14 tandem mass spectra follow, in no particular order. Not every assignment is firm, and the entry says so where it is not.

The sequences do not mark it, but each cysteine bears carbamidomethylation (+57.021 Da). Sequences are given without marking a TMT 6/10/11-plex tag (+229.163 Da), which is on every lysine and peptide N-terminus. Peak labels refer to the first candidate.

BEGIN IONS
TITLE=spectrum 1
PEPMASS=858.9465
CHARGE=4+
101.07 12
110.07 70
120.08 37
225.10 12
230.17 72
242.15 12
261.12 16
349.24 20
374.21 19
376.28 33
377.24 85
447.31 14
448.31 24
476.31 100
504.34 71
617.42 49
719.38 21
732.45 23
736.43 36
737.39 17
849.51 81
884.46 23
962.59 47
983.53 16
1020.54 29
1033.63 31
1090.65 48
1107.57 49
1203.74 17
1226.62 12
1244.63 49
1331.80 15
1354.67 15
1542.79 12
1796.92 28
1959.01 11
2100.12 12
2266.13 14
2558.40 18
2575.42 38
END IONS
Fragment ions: y12 1796.92, y17 2266.13, b1 377.24, b4 737.39, b5 884.46, b6 983.53, b4-H2O 719.38, a1 349.24, imm Q 101.07, imm H 110.07, imm F 120.08, whole tag 230.17
Best match: FMQTFVLAPEGSVPNKFYVHNDMFR
Confidence in the match: 0.90
Not ruled out: -
Molecular formula: C154[13C]8H240N36[15N]2O40S2; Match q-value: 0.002; Source protein: Ras GTPase-activating protein-binding protein 2 (G3BP2, Q9UN86); Residues: 108-132

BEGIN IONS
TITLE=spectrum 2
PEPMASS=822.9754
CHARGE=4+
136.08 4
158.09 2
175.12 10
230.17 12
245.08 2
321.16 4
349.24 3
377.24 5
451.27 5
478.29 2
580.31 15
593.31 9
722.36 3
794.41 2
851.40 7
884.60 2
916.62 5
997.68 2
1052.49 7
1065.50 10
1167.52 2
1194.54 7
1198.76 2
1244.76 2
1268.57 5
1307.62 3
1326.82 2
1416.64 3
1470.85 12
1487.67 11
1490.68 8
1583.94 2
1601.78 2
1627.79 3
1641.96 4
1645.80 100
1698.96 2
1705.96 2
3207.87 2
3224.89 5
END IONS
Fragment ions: y1 175.12, y6 916.62, y9 1244.76, y11 1470.85, y12 1583.94, y13 1698.96, b11 1705.96, y1-NH3 158.09, b4-CH4SO 884.60, b5-CH4SO 997.68, b7-CH4SO 1198.76, b8-CH4SO 1326.82, b11-CH4SO 1641.96, whole tag 230.17
Best match: M[Oxidation]KTILSNQTVDIPENVDITLKGR
Confidence in the match: 0.90
Not ruled out: -
Molecular formula: C135[13C]12H253N34[15N]3O44S; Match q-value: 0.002; Source protein: Large ribosomal subunit protein uL6 (RPL9, P32969); Residues: 1-23

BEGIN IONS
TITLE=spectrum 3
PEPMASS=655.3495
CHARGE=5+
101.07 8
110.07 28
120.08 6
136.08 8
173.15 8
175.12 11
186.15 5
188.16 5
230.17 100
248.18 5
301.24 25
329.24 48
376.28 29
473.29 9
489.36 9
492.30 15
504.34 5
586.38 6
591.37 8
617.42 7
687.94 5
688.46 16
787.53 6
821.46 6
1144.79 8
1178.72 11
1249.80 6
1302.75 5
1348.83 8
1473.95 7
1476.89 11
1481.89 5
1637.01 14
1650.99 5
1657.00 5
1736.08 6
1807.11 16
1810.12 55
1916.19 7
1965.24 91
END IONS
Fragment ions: y1 376.28, y2 504.34, b1 329.24, b3 473.29, b4 586.38, a1 301.24, imm Q 101.07, whole tag 230.17
Best match: VSGLQGSDALNIQQNQTSGGSLQAGQQK
Confidence in the match: 0.60
Not ruled out: -

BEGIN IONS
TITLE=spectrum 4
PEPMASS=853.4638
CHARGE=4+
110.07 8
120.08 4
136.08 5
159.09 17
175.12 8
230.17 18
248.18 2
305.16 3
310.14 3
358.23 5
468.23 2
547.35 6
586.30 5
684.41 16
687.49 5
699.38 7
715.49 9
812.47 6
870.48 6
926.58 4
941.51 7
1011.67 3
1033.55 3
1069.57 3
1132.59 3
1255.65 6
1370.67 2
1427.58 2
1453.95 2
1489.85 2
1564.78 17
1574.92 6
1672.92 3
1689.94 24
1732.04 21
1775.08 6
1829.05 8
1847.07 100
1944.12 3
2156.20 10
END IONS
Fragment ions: y1 175.12, y4 586.30, y5 699.38, y6 812.47, y7 941.51, y8 1069.57, y9 1255.65, y10 1370.67, y12 1564.78, b1 358.23, b2 715.49, b4 926.58, b7 1453.95, b9 1732.04, b10 1847.07, b11 1944.12, b13 2156.20, y2-NH3 305.16, y3-NH3 468.23, b10-H2O 1829.05, a2 687.49, int(DPP) 310.14, imm F 120.08, imm Y 136.08, imm W 159.09, whole tag 230.17
Best match: QKPNLGKYDDPPDWQEILTYFR
Confidence in the match: 0.99
Not ruled out: -
Molecular formula: C150[13C]12H243N34[15N]3O43; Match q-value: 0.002; Source protein: ATP-binding cassette sub-family E member 1 (ABCE1, P61221); Residues: 127-148

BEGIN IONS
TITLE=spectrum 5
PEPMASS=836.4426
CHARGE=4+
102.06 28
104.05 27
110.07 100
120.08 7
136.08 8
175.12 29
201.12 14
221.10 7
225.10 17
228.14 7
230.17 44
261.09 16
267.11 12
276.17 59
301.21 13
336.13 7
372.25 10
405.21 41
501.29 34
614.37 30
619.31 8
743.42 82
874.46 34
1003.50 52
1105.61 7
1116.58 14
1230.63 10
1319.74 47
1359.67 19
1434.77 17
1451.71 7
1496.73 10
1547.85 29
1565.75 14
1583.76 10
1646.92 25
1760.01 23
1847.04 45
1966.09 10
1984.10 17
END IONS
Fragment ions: y1 175.12, y2 276.17, y3 405.21, y5 619.31, y7 1105.61, y9 1319.74, y10 1434.77, y11 1547.85, y12 1646.92, y13 1760.01, y14 1847.04, y15 1984.10, b1 301.21, b2 372.25, b3 501.29, b4 614.37, b5 743.42, b6 874.46, b7 1003.50, b8 1116.58, b9 1230.63, b10 1359.67, b11 1496.73, b12 1583.76, y15-H2O 1966.09, b12-H2O 1565.75, int(SL) 201.12, int(HS) 225.10, int(LN) 228.14, int(EM) 261.09, int(EH) 267.11, imm E 102.06, imm M 104.05, imm H 110.07, whole tag 230.17
Best match: AAELEMELNEHSLVIDTLKEVDETR
Confidence in the match: 0.99
Not ruled out: -
Molecular formula: C138[13C]8H242N34[15N]2O50S; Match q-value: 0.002; Source protein: Prefoldin subunit 2 (PFDN2, Q9UHV9); Residues: 44-68

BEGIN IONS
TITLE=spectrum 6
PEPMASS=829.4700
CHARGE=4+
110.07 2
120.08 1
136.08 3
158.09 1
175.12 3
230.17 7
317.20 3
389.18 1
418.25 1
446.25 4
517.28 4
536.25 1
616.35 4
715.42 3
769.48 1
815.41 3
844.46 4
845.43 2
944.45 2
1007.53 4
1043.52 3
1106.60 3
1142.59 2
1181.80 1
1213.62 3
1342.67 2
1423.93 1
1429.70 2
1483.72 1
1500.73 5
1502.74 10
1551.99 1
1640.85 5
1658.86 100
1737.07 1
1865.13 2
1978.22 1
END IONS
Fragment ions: y1 175.12, b7 1181.80, b9 1423.93, b10 1551.99, b12 1737.07, b13 1865.13, b14 1978.22, y1-NH3 158.09, y17-NH3^2 845.43, imm H 110.07, whole tag 230.17
Best match: LGPLKLTLEQGQQLVAEGHPGASQASAR
Confidence in the match: 0.90
Not ruled out: -
Molecular formula: C139[13C]8H246N40[15N]2O44; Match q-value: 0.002; Source protein: Spectrin beta chain, non-erythrocytic 2 (SPTBN2, O15020); Residues: 694-721

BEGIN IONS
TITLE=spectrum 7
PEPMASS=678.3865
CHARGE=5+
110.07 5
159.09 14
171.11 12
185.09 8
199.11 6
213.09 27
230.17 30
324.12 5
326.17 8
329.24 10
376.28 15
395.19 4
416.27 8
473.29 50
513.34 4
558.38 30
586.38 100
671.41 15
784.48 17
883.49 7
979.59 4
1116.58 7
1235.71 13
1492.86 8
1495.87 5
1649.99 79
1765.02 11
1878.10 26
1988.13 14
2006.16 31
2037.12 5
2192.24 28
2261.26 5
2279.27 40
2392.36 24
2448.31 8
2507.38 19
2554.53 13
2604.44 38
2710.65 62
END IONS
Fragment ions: y1 376.28, y2 513.34, y4 671.41, y6 883.49, y9 1235.71, y11 1649.99, y12 1765.02, y13 1878.10, y14 2006.16, y15 2192.24, y16 2279.27, y17 2392.36, y18 2507.38, y19 2604.44, b1 329.24, b2 416.27, b3 473.29, b4 586.38, b6 784.48, y14-H2O 1988.13, y16-H2O 2261.26, a4 558.38, int(GL) 171.11, int(PD-CO) 185.09, int(PT) 199.11, int(PD) 213.09, int(PDL) 326.17, imm H 110.07, imm W 159.09, whole tag 230.17
Best match: VSGLPTPDLSWQLDGKPVRPDSAHK
Confidence in the match: 0.99
Not ruled out: -
Molecular formula: C144[13C]12H250N37[15N]3O43; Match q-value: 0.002; Source protein: Palladin (PALLD, Q8WX93); Residues: 1158-1182

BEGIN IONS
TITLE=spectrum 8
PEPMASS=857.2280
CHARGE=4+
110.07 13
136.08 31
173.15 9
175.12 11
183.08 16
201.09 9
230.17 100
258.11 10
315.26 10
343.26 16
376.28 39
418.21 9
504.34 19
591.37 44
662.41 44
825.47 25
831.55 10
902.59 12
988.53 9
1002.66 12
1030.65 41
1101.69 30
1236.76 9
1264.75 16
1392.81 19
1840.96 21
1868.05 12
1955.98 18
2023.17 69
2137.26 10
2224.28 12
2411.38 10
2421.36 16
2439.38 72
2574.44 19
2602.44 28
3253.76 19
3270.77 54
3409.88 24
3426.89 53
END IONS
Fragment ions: y1 376.28, y2 504.34, y3 591.37, y4 662.41, y5 825.47, y6 988.53, b1 343.26, b3 831.55, b4 902.59, b5 1030.65, b6 1101.69, b7 1264.75, b8 1392.81, b12 2023.17, b16-NH3 2421.36, a1 315.26, a5 1002.66, a7 1236.76, imm Y 136.08, whole tag 230.17
Best match: IMKAQAYQTGKDISTNYYASQK
Confidence in the match: 0.99
Not ruled out: -
Molecular formula: C142[13C]16H253N33[15N]4O44S; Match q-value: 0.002; Source protein: Endoplasmin (HSP90B1, P14625); Residues: 661-682

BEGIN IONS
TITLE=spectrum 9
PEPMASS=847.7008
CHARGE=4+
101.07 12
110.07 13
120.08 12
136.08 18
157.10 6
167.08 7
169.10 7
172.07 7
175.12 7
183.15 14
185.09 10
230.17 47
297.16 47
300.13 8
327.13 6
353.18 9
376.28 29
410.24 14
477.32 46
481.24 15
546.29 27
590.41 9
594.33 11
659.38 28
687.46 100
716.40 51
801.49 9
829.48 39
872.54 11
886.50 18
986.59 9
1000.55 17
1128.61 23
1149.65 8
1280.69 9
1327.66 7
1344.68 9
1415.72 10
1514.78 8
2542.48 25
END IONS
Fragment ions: y1 376.28, y2 477.32, y3 590.41, y4 687.46, y6 872.54, y7 986.59, y8 1149.65, y9 1280.69, b3 546.29, b4 659.38, b5 716.40, b6 829.48, b7 886.50, b8 1000.55, b9 1128.61, b11 1344.68, b12 1415.72, b13 1514.78, b11-NH3 1327.66, a6 801.49, int(PS-CO) 157.10, int(PS-H2O) 167.08, int(PA) 169.10, int(GN) 172.07, int(PS) 185.09, int(PAQ) 297.16, int(GNQ) 300.13, int(PSPA) 353.18, int(PAQI) 410.24, int(PSPAQ) 481.24, int(PSPAQI) 594.33, imm Q 101.07, imm Y 136.08, whole tag 230.17
Best match: MGQLGLGNQTDAVPSPAQIMYNGQPITK
Confidence in the match: 0.99
Not ruled out: -
Molecular formula: C142[13C]8H245N37[15N]2O45S2; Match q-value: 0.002; Source protein: Protein RCC2 (RCC2, Q9P258); Residues: 231-258

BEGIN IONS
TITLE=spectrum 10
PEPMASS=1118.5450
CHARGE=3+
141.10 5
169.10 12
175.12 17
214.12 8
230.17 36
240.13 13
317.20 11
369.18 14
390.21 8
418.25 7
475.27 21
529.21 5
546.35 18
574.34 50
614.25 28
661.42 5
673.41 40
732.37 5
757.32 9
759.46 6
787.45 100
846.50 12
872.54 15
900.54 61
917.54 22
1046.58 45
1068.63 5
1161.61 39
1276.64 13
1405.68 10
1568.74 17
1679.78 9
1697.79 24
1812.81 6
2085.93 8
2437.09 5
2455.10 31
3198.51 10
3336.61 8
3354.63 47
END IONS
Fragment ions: y1 175.12, y3 661.42, y5 846.50, y6 917.54, y7 1046.58, y8 1161.61, y9 1276.64, y10 1405.68, y11 1568.74, y12 1697.79, y13 1812.81, y15 2085.93, b1 317.20, b2 418.25, b3 475.27, b4 574.34, b5 673.41, b6 787.45, b7 900.54, b9 1068.63, b20 2437.09, y12-H2O 1679.78, a4 546.35, a6 759.46, a7 872.54, int(PA-CO) 141.10, int(PA) 169.10, int(VN) 214.12, int(PAA) 240.13, int(PAAE) 369.18, int(PAAEC) 529.21, whole tag 230.17
Best match: STGVVNIPAAECLDEYEDDEAGQKER
Confidence in the match: 0.99
Not ruled out: -
Molecular formula: C135[13C]8H227N35[15N]2O53S; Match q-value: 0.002; Source protein: PRKC apoptosis WT1 regulator protein (PAWR, Q96IZ0); Residues: 162-187

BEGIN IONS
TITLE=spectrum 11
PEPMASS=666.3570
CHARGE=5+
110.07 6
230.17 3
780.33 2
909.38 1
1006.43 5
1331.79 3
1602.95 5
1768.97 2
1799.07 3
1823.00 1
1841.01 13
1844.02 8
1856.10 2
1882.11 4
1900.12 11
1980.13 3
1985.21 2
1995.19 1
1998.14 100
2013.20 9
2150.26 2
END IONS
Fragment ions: y7 780.33, y8 909.38, y9 1006.43, b9 1602.95, b11 1799.07, b12 1900.12, b13 2013.20, b14 2150.26, b12-H2O 1882.11, b13-H2O 1995.19, a13 1985.21, imm H 110.07, whole tag 230.17
Best match: KENSGAAEKPVTIHATPEGTSEACR
Confidence in the match: 0.90
Not ruled out: -
Molecular formula: C132[13C]12H238N37[15N]3O47S; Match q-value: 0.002; Source protein: Insulin-like growth factor 2 mRNA-binding protein 2 (IGF2BP2, Q9Y6M1); Residues: 232-256

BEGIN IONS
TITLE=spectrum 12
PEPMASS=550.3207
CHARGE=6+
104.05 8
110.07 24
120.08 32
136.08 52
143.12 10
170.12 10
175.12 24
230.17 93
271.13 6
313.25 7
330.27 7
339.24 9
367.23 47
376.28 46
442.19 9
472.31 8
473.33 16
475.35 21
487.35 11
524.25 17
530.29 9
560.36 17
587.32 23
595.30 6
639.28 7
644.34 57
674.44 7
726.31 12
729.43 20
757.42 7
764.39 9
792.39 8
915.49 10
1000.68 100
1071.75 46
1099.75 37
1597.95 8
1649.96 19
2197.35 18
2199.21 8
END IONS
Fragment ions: y1 376.28, y2 475.35, y4 674.44, y11 1597.95, b1 367.23, b2 530.29, b3 587.32, b4 644.34, b5 757.42, b7 915.49, a1 339.24, a5 729.43, imm H 110.07, imm Y 136.08, whole tag 230.17
Best match: HYGGLTGLNKAETAAKHGEAQVK
Confidence in the match: 0.90
Not ruled out: -
Molecular formula: C135[13C]16H246N36[15N]4O41; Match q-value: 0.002

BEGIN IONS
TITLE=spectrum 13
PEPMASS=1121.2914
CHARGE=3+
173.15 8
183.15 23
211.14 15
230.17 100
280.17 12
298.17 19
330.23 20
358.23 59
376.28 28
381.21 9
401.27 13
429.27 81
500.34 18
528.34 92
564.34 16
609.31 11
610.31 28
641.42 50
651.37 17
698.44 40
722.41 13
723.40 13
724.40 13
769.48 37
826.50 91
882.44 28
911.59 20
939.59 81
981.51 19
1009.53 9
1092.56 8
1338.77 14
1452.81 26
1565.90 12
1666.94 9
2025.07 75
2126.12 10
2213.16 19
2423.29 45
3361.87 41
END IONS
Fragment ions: y1 376.28, y3 564.34, y4 651.37, y5 722.41, y6 882.44, y7 981.51, y8 1338.77, y9 1452.81, y10 1565.90, y11 1666.94, y14 2025.07, y15 2126.12, y16 2213.16, y18 2423.29, b1 358.23, b2 429.27, b3 528.34, b4 641.42, b5 698.44, b6 769.48, b7 826.50, b8 939.59, a1 330.23, a2 401.27, a3 500.34, a8 911.59, precursor 3361.87, int(LP-CO) 183.15, int(LP) 211.14, whole tag 230.17
Best match: QAVLGAGLPISTPCTTINKVCASGMK
Confidence in the match: 0.99
Not ruled out: -
Molecular formula: C137[13C]12H256N35[15N]3O42S3; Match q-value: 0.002; Source protein: Acetyl-CoA acetyltransferase, mitochondrial (ACAT1, P24752); Residues: 106-131

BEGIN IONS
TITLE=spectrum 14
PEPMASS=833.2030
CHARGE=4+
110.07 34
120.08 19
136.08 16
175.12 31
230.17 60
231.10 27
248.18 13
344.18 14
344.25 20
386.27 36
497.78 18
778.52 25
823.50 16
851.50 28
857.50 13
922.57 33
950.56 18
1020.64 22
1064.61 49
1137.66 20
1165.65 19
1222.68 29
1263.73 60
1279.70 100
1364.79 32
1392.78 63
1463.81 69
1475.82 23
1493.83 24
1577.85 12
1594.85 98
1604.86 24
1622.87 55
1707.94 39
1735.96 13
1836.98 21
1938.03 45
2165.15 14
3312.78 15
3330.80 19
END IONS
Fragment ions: y1 175.12, y4 778.52, y6 1020.64, y9 1263.73, y11 1463.81, y12 1594.85, y13 1707.94, y14 1836.98, y18 2165.15, b1 386.27, b6 851.50, b7 950.56, b8 1064.61, b9 1165.65, b10 1222.68, b11 1279.70, b12 1392.78, b13 1493.83, b14 1622.87, b15 1735.96, b17 1938.03, b13-H2O 1475.82, b14-H2O 1604.86, a6 823.50, a7 922.57, a9 1137.66, a12 1364.79, int(TE) 231.10, int(ITE) 344.18, imm F 120.08, whole tag 230.17
Best match: RPPPSSVNTGGITEIMAEGGELEFVKR
Confidence in the match: 0.99
Not ruled out: -
Molecular formula: C140[13C]8H243N37[15N]2O45S; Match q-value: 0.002; Source protein: RNA N(6)-adenosine-methyltransferase METTL16 (METTL16, Q86W50); Residues: 204-230

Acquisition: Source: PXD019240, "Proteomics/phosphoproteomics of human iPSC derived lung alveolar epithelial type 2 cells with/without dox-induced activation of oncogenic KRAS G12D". Taxonomy: Homo sapiens. Protein cleavage by trypsin. Spectra were acquired on Q Exactive HF-X. Peaks come from MaxQuant's processed lists, in which most multiply charged fragments are given as 1+.